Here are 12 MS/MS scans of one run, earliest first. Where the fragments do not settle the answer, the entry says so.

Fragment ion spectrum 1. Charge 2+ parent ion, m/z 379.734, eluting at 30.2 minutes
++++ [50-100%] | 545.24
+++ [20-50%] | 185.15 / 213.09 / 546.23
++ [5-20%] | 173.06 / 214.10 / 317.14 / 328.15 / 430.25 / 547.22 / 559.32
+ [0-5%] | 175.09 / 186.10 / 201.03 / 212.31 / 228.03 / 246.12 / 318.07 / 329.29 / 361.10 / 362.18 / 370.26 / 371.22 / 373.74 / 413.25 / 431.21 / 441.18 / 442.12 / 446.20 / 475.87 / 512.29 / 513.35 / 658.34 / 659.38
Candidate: VIDLAAR picked at isotope +1 (0.99)
Monoisotopic mass: 756.4494 Da; Neutral mass: 757.453 Da (M+1 peak)
Annotated peaks:
* 175.09 = y1+
* 185.15 = a2+
* 213.09 = b2+
* 246.12 = y2+
* 317.14 = y3+
* 328.15 = b3+
* 370.26 = precursor-H2O++
* 430.25 = y4+
* 431.21 = y4+ isotope
* 441.18 = b4+
* 442.12 = b4+ isotope
* 512.29 = b5+
* 545.24 = y5+
* 546.23 = y5+ isotope
* 658.34 = y6+
* 659.38 = y6+ isotope

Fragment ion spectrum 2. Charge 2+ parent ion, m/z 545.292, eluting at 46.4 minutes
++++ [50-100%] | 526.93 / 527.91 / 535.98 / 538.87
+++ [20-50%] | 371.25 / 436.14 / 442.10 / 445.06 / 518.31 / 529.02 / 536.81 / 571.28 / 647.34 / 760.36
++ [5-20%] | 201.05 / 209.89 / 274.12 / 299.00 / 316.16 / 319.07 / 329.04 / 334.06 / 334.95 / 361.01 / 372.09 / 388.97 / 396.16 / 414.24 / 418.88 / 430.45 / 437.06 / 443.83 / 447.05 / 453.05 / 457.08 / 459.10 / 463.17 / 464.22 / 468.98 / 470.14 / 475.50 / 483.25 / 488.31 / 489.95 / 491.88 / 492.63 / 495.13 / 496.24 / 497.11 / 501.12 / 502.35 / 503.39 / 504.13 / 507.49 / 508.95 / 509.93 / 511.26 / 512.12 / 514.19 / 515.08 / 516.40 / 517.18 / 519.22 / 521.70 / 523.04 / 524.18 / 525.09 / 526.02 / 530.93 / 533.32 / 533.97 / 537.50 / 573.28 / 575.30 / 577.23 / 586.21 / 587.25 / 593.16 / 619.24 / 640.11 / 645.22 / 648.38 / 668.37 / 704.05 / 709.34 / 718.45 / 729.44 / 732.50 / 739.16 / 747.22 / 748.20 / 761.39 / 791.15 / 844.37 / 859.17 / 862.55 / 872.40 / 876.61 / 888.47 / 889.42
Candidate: AEQIEFPVR picked at isotope +1 (0.99)
Monoisotopic mass: 1087.5662 Da; Neutral mass: 1088.569 Da (M+1 peak)
Annotated peaks:
* 201.05 = b2+
* 274.12 = y2+
* 329.04 = b3+
* 371.25 = y3+
* 372.09 = y3+ isotope
* 414.24 = a4+
* 442.10 = b4+
* 445.06 = y7++
* 518.31 = y4+
* 519.22 = y4+ isotope
* 535.98 = precursor-H2O++
* 571.28 = b5+
* 647.34 = y5+
* 648.38 = y5+ isotope
* 718.45 = b6+
* 760.36 = y6+
* 761.39 = y6+ isotope
* 888.47 = y7+

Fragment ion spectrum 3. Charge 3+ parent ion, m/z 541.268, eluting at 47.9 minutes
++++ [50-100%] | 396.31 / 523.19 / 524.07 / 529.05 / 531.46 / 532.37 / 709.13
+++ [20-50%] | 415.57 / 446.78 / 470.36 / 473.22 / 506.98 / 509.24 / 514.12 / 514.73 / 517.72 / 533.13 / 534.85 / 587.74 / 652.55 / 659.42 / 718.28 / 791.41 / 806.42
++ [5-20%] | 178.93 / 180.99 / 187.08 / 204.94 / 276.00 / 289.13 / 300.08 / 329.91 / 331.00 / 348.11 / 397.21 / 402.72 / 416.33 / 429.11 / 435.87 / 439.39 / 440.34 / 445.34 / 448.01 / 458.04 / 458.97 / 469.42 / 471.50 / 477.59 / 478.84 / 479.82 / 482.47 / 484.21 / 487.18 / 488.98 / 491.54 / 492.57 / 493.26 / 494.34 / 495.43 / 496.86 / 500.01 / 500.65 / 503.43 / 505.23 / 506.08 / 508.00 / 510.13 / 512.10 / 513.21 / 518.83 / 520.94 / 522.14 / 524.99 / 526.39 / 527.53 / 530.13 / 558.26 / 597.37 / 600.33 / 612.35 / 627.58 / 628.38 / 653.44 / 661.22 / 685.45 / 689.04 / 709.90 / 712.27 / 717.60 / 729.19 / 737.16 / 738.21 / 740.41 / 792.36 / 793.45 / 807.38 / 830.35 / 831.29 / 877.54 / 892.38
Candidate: GELEASAATPYDLQR picked at isotope +1 (0.99)
Monoisotopic mass: 1619.7791 Da; Neutral mass: 1620.782 Da (M+1 peak)
Annotated peaks:
* 187.08 = b2+
* 329.91 = b7++
* 396.31 = y6++
* 446.78 = y7++
* 482.47 = y8++ or b5-H2O+
* 517.72 = y9++
* 531.46 = y4+
* 718.28 = y13++
* 791.41 = y6+
* 792.36 = y6+ isotope

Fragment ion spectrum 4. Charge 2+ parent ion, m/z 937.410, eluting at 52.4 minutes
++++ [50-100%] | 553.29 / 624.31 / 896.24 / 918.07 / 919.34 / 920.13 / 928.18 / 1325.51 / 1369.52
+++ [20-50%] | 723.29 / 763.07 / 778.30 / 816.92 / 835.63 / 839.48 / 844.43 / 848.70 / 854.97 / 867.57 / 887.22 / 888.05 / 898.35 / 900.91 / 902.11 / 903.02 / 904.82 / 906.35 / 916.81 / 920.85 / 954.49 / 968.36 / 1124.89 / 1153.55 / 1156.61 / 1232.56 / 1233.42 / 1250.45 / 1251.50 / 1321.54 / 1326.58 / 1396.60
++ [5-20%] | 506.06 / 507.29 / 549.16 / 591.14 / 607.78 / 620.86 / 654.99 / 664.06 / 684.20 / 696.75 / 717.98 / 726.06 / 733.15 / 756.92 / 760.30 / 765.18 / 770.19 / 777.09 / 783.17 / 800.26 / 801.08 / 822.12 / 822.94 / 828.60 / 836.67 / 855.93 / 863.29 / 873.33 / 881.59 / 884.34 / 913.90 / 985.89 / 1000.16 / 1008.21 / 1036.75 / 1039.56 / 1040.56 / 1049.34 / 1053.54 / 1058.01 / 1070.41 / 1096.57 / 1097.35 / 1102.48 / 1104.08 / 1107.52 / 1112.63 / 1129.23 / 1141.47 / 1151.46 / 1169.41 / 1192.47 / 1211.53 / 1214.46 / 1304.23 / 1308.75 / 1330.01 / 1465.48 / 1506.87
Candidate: DAYQAN[+0.9840]GGGANMVASGFSR (0.95)
Monoisotopic mass: 1872.8061 Da; Neutral mass: 1872.805 Da
Annotated peaks:
* 549.16 = b5+
* 553.29 = y5+
* 624.31 = y6+
* 723.29 = y7+
* 760.30 = b8-H2O+
* 763.07 = y16++
* 778.30 = b8+
* 844.43 = y17++
* 906.35 = b10+
* 928.18 = precursor-H2O++
* 968.36 = y9+
* 1039.56 = y10+
* 1096.57 = y11+
* 1151.46 = b12+
* 1153.55 = y12+
* 1250.45 = b13+
* 1251.50 = b13+ isotope
* 1321.54 = b14+
* 1325.51 = y14+
* 1326.58 = y14+ isotope
* 1396.60 = y15+

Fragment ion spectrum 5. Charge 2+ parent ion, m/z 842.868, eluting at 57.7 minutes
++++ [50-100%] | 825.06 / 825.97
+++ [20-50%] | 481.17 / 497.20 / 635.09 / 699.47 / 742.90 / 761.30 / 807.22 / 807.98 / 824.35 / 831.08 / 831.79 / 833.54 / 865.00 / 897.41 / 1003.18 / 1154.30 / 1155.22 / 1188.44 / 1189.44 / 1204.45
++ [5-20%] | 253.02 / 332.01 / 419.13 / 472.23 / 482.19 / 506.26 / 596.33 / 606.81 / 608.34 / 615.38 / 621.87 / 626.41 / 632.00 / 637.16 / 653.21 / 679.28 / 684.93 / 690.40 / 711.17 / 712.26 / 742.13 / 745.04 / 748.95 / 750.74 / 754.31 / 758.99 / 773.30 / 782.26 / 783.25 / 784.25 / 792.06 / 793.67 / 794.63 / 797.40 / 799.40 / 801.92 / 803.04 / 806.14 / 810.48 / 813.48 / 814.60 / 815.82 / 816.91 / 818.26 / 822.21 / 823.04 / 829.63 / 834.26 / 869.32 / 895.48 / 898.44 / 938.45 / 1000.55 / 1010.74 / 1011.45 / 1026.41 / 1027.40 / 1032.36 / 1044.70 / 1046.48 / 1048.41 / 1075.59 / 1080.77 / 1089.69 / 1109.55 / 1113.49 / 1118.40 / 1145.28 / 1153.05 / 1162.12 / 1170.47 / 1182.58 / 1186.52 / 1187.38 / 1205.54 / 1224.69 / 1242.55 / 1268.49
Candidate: ALDGDMATDAAGVPM[+15.9949]PH (0.30); alternatively ALDGDM[+15.9949]ATDAAGVPMPH (0.10)
Neutral mass: 1683.721 Da
Annotated peaks for the first candidate:
* 253.02 = y2+
* 472.23 = b5+
* 497.20 = y4+
* 506.26 = y10++
* 596.33 = y5+
* 653.21 = y6+
* 807.22 = y16++
* 833.54 = precursor-H2O++
* 1011.45 = y10+
* 1032.36 = b11+
* 1170.47 = b13-H2O+
* 1188.44 = b13+
* 1189.44 = b13+ isotope

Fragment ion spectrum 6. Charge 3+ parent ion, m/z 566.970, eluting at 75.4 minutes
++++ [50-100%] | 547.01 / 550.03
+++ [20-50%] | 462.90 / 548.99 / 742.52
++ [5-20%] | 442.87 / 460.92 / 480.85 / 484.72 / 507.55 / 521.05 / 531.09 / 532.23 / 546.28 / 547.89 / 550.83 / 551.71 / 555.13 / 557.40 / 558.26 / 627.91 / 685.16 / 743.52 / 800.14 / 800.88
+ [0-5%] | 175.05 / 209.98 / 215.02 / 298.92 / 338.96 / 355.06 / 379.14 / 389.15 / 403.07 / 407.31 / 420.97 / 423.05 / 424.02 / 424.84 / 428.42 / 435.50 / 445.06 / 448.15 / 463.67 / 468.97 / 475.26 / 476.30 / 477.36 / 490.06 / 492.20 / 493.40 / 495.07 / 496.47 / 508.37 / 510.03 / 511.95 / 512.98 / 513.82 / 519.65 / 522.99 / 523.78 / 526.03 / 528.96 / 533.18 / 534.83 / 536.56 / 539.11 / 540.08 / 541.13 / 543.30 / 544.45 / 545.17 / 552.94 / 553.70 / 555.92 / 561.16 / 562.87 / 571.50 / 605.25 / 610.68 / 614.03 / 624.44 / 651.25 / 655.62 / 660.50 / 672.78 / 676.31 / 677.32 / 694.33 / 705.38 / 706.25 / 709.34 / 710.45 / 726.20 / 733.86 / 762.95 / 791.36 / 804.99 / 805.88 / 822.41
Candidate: VDDNLQSLHALLFGR picked at isotope +1 (0.98)
Monoisotopic mass: 1696.8897 Da; Neutral mass: 1697.888 Da (M+1 peak)
Annotated peaks:
* 379.14 = y3+
* 492.20 = y4+
* 507.55 = y9++
* 547.01 = b10++
* 557.40 = b5+
* 742.52 = y13++
* 800.14 = y14++

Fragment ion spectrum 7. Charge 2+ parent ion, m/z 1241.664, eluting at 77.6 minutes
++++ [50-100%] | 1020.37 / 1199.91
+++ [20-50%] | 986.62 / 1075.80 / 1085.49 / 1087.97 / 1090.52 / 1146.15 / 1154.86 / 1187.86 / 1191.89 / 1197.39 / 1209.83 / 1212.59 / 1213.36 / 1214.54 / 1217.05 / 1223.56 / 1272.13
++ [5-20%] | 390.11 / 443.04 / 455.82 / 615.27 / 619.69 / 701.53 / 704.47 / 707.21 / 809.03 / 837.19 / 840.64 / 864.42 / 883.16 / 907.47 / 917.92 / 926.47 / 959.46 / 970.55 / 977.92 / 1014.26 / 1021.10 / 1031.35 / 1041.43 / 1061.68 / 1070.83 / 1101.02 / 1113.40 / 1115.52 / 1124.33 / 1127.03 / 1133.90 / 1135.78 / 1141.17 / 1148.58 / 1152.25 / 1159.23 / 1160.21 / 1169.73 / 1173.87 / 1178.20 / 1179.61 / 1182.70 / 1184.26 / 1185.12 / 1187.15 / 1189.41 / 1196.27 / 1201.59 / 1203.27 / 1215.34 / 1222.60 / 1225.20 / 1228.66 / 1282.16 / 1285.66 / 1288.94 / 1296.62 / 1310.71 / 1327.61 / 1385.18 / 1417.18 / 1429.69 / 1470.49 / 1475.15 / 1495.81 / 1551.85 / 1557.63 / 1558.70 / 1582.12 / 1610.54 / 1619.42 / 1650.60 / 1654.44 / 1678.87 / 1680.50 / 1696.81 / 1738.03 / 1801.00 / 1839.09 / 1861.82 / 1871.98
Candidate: LTVEPAAGGEQTVIEADVVLVSAGR picked at isotope +1 (0.85)
Monoisotopic mass: 2480.3122 Da; Neutral mass: 2481.313 Da (M+1 peak)
Annotated peaks:
* 390.11 = y4+
* 701.53 = y7+
* 907.47 = b10-H2O+
* 986.62 = y10+
* 1020.37 = y21++
* 1115.52 = y11+
* 1228.66 = y12+
* 1310.71 = y13-NH3+
* 1327.61 = y13+
* 1495.81 = b15+
* 1861.82 = b19-H2O+

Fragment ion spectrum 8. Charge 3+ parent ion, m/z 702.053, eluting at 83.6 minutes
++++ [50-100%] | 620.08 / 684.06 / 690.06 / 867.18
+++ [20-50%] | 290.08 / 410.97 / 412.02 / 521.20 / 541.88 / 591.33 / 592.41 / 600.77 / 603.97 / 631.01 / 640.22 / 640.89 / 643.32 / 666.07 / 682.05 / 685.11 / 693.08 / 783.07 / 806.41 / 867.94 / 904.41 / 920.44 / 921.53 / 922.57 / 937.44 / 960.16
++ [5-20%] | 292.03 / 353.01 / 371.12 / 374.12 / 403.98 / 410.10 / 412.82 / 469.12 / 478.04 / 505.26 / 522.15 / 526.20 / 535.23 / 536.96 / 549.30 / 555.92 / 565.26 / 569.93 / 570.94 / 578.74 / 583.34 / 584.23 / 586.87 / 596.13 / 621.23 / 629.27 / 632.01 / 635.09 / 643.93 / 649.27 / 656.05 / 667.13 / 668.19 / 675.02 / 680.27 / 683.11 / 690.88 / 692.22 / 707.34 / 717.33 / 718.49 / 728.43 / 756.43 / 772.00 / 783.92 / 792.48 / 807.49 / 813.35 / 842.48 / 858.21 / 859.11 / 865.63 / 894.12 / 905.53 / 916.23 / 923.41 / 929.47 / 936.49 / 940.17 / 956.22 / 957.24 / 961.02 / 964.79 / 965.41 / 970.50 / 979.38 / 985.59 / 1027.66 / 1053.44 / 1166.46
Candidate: LASVPSLTGSAISLVSVM[+15.9949]QAR picked at isotope +1 (0.99)
Monoisotopic mass: 2102.1405 Da; Neutral mass: 2103.137 Da (M+1 peak)
Annotated peaks:
* 371.12 = b4+
* 374.12 = y3+
* 521.20 = y4+
* 522.15 = y4+ isotope
* 549.30 = b12++
* 596.13 = y11++
* 620.08 = y5+
* 621.23 = y5+ isotope
* 649.27 = b14++
* 690.06 = b15-H2O++
* 707.34 = y6+
* 718.49 = y14++
* 783.07 = b17-H2O++
* 806.41 = y7+
* 807.49 = y7+ isotope
* 865.63 = b18++
* 867.18 = y17++
* 929.47 = b19++
* 960.16 = y19++

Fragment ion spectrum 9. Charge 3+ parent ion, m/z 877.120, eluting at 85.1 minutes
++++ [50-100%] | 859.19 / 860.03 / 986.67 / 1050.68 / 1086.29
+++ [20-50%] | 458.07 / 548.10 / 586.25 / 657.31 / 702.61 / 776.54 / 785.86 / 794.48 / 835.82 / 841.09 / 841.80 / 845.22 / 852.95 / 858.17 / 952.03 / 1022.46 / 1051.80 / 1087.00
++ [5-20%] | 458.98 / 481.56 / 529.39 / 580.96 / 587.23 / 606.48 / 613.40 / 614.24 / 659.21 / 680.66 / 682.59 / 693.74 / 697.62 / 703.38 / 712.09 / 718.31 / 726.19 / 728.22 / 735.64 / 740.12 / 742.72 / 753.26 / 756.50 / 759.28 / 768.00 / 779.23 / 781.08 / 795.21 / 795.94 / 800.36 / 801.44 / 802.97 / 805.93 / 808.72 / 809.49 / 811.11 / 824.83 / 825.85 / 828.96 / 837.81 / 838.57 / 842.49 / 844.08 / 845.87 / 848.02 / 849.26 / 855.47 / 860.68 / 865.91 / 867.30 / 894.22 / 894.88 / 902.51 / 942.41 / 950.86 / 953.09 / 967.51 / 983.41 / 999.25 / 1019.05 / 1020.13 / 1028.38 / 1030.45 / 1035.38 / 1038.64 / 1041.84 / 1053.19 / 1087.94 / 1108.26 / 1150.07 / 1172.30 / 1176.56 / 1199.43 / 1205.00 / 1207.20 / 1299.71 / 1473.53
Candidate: SPVTTLC[+57.0215]IGQAASMGSLLLAAGAPGER picked at isotope +1 (0.90)
Monoisotopic mass: 2627.3411 Da; Neutral mass: 2628.338 Da (M+1 peak)
Annotated peaks:
* 458.07 = y4+
* 458.98 = y4+ isotope
* 529.39 = y5+ or b10++
* 586.25 = y6+
* 587.23 = y6+ isotope
* 606.48 = y13++
* 657.31 = y7+
* 728.22 = y8+
* 759.28 = b7+
* 986.67 = b20++
* 1022.46 = b21++
* 1050.68 = b22++
* 1086.29 = b23++
* 1199.43 = b12+

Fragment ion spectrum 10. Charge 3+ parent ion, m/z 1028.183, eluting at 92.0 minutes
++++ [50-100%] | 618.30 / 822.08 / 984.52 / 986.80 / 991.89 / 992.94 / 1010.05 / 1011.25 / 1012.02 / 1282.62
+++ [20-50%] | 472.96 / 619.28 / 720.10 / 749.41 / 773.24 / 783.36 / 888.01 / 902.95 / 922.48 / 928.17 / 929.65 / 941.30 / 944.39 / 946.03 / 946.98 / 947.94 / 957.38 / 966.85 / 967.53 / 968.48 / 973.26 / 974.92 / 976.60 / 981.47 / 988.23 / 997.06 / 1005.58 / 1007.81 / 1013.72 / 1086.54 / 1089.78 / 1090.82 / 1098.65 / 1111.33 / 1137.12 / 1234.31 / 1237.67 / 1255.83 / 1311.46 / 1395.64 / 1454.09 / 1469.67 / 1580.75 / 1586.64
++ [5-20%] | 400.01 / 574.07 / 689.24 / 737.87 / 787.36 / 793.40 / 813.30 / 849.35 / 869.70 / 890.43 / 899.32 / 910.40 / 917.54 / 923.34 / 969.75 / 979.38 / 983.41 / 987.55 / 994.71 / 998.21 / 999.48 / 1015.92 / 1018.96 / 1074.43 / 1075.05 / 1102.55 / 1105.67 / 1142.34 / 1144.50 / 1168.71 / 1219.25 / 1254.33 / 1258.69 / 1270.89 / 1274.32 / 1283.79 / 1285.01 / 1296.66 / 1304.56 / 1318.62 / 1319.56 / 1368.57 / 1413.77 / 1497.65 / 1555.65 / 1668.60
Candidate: EAFVAPSASLIGDVEVGQGSSIWYGC[+57.0215]ILR picked at isotope +1 (0.90)
Monoisotopic mass: 3080.5277 Da; Neutral mass: 3081.527 Da (M+1 peak)
Annotated peaks:
* 618.30 = y5+
* 619.28 = y5+ isotope
* 773.24 = b8+
* 793.40 = b16++
* 822.08 = b17++
* 967.53 = y7+
* 968.48 = y7+ isotope
* 1086.54 = b11+
* 1234.31 = y23++
* 1258.69 = b13+
* 1282.62 = y24++
* 1311.46 = y11+
* 1318.62 = y25++
* 1454.09 = b28++

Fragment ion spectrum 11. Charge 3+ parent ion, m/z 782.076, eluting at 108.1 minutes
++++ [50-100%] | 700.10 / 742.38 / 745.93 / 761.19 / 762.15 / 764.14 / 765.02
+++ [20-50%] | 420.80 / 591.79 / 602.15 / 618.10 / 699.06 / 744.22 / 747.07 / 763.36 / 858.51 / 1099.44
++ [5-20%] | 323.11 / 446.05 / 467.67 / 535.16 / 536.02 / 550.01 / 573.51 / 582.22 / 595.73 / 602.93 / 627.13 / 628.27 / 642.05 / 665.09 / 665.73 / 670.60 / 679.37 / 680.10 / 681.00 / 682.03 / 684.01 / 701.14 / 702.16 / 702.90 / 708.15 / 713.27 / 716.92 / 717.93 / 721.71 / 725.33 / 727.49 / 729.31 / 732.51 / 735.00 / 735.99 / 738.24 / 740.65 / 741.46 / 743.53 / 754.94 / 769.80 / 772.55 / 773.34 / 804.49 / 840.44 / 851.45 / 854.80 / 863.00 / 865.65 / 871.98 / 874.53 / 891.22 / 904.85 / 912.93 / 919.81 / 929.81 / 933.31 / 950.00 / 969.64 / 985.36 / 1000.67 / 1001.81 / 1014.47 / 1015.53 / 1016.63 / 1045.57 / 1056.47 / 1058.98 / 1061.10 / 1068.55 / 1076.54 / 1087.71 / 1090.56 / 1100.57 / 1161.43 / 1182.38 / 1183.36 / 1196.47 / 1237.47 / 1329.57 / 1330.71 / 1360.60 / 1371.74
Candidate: VDAGADVIVTQLFYDTDIFLK picked at isotope +1 (0.90)
Monoisotopic mass: 2342.2046 Da; Neutral mass: 2343.206 Da (M+1 peak)
Annotated peaks:
* 535.16 = b11++
* 591.79 = b12++
* 628.27 = b7+
* 741.46 = b8+
* 804.49 = b15++
* 840.44 = b9+
* 851.45 = y7+
* 858.51 = y14++
* 1014.47 = y8+
* 1099.44 = b20++
* 1161.43 = y9+
* 1329.57 = b13+

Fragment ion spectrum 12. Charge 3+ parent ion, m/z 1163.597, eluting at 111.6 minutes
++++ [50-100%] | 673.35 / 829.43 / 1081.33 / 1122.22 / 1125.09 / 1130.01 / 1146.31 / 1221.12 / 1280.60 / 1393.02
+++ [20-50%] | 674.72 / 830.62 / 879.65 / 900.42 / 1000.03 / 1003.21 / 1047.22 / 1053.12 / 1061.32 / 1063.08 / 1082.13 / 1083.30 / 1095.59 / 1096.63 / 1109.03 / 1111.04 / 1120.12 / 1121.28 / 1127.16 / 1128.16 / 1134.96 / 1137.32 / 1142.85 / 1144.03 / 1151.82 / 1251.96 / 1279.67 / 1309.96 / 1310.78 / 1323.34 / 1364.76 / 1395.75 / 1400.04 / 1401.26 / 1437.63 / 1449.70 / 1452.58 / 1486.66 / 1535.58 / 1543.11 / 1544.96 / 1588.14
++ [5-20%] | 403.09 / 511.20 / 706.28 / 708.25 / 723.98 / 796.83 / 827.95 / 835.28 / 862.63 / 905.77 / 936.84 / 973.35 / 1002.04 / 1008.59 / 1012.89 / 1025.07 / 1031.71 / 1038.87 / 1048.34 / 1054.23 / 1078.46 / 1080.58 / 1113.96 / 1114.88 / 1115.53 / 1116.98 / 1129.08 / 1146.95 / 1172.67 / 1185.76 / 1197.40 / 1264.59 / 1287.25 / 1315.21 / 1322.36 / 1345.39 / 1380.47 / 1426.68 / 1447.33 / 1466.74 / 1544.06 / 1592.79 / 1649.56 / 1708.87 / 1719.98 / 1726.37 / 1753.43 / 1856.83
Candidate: SNIPANNSALIAIIADEDTVTGFLM[+15.9949]AGVGNVDLR picked at isotope +1 (0.90)
Monoisotopic mass: 3486.7664 Da; Neutral mass: 3487.769 Da (M+1 peak)
Annotated peaks:
* 403.09 = y3+
* 673.35 = y6+
* 829.43 = y8+
* 830.62 = y8+ isotope
* 900.42 = y9+
* 1003.21 = b20-H2O++
* 1012.89 = y19++
* 1047.22 = y10+
* 1048.34 = y10+ isotope
* 1078.46 = b11-NH3+
* 1095.59 = b11+
* 1096.63 = b11+ isotope
* 1197.40 = y23++
* 1221.12 = b24++
* 1279.67 = b13+
* 1309.96 = y25++
* 1364.76 = y13+
* 1543.11 = b31++

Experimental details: Protein digestion was performed with trypsin. Tandem mass spectra were obtained by CID. Fragment masses are of low resolution, good to about 0.5 m/z.